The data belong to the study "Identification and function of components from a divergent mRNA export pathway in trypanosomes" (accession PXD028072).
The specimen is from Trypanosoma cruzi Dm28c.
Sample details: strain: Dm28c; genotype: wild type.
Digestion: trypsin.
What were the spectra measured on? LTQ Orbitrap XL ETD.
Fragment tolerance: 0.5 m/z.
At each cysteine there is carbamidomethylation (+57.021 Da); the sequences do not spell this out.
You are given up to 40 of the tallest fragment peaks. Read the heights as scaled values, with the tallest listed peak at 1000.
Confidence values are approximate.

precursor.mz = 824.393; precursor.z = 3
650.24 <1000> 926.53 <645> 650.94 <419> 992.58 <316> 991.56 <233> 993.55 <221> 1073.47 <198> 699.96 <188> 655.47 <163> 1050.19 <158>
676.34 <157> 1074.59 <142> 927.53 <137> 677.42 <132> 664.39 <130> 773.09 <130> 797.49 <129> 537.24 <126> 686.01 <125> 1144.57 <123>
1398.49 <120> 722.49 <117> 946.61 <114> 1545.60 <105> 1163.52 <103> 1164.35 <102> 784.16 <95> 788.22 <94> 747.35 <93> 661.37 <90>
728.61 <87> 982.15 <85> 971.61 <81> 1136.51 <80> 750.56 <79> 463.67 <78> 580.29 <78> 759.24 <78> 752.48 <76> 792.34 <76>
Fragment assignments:
ion	m/z
y8	926.53
y8²⁺	463.67
y9 +F	1073.47
y9²⁺	537.24
y10 +A	1144.57
y14²⁺	784.16
y17²⁺ +PVE	946.61
b5	580.29
b12²⁺	664.39
b13 +A	1398.49
b13²⁺	699.96
b14 +F	1545.60
b14²⁺	773.09
b19²⁺	1050.19
b21²⁺ +PE	1163.52
b7-NH3	759.24
b12-H2O²⁺	655.47
y8 isotope	927.53
y9 isotope	1074.59
Candidate sequences:
- GFSCQPVEGAMYAFPTIELPEK (90%)
Formula: C112H167N25O34S2
Bond coverage: 7 of 21
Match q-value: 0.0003
Precursor neutral mass: 2470.157 Da